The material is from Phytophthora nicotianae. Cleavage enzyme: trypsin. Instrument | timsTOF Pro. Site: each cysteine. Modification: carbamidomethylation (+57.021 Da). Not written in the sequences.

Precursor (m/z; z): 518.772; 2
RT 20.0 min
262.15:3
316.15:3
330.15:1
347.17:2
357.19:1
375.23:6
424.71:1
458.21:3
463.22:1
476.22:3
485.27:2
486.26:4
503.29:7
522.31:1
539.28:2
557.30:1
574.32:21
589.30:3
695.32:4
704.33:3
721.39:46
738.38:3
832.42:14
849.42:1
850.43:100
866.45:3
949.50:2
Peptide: SVEFAQLDK - very strong
Monoisotopic mass: 1035.5237 Da; Share of listed intensity explained: 88%; Backbone bonds with an ion: 6 of 8; Neutral mass: 1035.529 Da
Assigned peaks: 850.43 is y7 | 721.39 is y6 | 574.32 is y5 | 832.42 is y7-H2O | 503.29 is y4 | 375.23 is y3 | 486.26 is y4-NH3 | 476.22 is internal EFAQ | 316.15 is b3 | 949.50 is y8 | 347.17 is internal FAQ | 485.27 is y4-H2O | 463.22 is b4 | 557.30 is y5-NH3